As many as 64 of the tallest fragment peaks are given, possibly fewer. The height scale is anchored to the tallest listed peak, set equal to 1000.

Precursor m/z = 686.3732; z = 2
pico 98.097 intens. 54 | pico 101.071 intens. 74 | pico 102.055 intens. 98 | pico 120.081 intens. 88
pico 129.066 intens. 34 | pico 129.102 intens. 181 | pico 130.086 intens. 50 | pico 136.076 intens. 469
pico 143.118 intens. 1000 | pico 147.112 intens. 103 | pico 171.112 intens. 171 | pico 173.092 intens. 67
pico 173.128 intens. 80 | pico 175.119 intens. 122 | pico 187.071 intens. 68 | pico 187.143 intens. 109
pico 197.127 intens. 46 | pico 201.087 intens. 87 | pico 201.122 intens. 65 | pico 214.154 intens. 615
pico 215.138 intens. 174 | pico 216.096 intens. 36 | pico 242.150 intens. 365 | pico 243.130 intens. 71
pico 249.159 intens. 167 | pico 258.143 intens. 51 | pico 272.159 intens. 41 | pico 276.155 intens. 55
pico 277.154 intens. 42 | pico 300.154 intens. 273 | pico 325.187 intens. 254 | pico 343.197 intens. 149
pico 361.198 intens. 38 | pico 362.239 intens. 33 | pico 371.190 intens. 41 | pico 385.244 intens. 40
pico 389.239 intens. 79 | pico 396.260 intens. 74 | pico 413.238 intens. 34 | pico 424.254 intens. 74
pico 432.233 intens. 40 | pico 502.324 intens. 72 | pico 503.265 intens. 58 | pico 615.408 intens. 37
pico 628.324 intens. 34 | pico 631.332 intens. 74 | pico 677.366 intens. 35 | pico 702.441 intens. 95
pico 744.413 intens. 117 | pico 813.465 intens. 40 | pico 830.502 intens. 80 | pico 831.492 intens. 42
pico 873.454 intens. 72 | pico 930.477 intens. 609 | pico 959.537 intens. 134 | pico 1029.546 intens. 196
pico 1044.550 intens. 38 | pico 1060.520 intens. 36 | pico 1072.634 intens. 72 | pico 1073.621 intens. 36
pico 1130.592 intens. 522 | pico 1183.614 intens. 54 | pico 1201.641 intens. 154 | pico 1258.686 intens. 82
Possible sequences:
- [Carbamidomethyl]-LATVGELQAAWR | likely
Annotation:
mz,ion
101.07,Q immonium
102.06,E immonium
143.12,a1
171.11,b1
173.09,internal AT
173.13,internal TV-CO
175.12,y1
187.07,internal GE
201.12,internal TV
214.15,a2
242.15,b2
258.14,internal TVG
272.16,internal ATV
300.15,internal GEL
325.19,b3-H2O
343.20,b3
361.20,y2
371.19,internal ELQ
424.25,b4-H2O
432.23,y3
628.32,b6
631.33,y5
677.37,parent-H2O++
744.41,y6
873.45,y7
930.48,y8
1029.55,y9
1130.59,y10
1183.61,y11-H2O
1201.64,y11

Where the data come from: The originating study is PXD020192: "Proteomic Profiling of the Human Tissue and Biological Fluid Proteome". Sample species: Homo sapiens. Experimental condition: material: frontal cortex; clinical group: normal. The protease here was trypsin. The instrument in this experiment was Q Exactive HF; ions were fragmented by HCD.